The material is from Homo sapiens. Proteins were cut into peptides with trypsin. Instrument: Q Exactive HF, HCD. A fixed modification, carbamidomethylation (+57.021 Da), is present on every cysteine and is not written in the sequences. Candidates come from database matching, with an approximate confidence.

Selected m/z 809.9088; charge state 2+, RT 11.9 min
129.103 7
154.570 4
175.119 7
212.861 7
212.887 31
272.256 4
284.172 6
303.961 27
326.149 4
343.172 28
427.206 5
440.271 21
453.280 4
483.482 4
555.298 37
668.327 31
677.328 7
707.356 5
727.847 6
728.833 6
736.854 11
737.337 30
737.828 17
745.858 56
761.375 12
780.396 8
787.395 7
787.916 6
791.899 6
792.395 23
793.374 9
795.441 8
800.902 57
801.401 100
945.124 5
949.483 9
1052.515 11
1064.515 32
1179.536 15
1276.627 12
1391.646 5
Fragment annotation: 129.10 is y1-H2O, 284.17 is y2, 326.15 is b3-NH3, 343.17 is b3, 440.27 is y3, 555.30 is y4, 668.33 is b11 2+, 707.36 is b6, 727.85 is b12-H2O 2+, 736.85 is b12 2+, 800.90 is precursor-H2O 2+, 801.40 is precursor-H2O 2+ M+1, 949.48 is b8, 1064.52 is b9, 1179.54 is b10, 1276.63 is y10
Hits:
1. RADVQHLEDDRHK | 99%
Elemental formula: C66H107N25O23
Calculated monoisotopic mass: 1617.7972 Da
Explained intensity: 55%
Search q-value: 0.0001
Source protein: Centrosomal protein of 55 kDa (CEP55, Q53EZ4)
Measured neutral mass: 1617.803 Da
Order not fixed by the main ion series: R1-D3, V4-H6, L7-E8